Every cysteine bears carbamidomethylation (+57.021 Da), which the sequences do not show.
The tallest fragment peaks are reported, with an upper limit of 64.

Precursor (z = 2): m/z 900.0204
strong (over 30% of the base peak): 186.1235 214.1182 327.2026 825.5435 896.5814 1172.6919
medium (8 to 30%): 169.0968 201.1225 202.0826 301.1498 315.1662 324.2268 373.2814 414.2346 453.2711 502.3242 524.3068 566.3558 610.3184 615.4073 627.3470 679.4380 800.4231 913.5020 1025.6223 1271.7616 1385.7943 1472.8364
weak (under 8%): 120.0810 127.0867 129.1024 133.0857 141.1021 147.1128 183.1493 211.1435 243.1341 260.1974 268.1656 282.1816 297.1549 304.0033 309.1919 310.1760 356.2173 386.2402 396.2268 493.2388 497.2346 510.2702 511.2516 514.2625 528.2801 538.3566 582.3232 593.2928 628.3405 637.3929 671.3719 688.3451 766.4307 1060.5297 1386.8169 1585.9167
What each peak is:
120.08,immonium F
129.10,y1-18
141.10,internal-AP-28
147.11,y1
169.10,internal-AP
183.15,internal-PL-28
186.12,a2
201.12,internal-IS
202.08,internal-SN
211.14,internal-PL
214.12,b2
243.13,internal-LE
260.20,y2
282.18,internal-APL
297.15,internal-ISN-18
301.15,internal-SNV
309.19,b3-18
310.18,b3-17
315.17,internal-ISN
324.23,internal-PLL
327.20,b3
356.22,internal-LLE
373.28,y3
386.24,a4
396.23,b4-18
414.23,b4
453.27,internal-PLLE
502.32,y4
510.27,b5-18
511.25,b5-17
528.28,b5
566.36,internal-PLLEL
610.32,b6-17
615.41,y5
627.35,b6
679.44,internal-PLLELL
825.54,y7
896.58,y8
1025.62,y9
1172.69,y10
1271.76,y11
1385.79,y12
1472.84,y13
1585.92,y14
Sequences that fit:
* NVISNVFEAPLLELLK	99%
Modifications: none; Elemental formula: C84H139N19O24; Precursor mass error: +1.2 ppm; Share of listed intensity explained: 86%; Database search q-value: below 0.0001; Source protein: DUF262 domain-containing protein (HCBAA847_0939, A0AAI8MIL9); Protein positions: 391-406; Species: Helicobacter cinaedi; Observed mass: 1798.026 Da

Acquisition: The sample was sourced from Helicobacter cinaedi CCUG 18818 = ATCC BAA-847. Conditions of this sample: strain: ATCC BAA-847. Digestion was done with trypsin. The measurements were made on Q Exactive HF.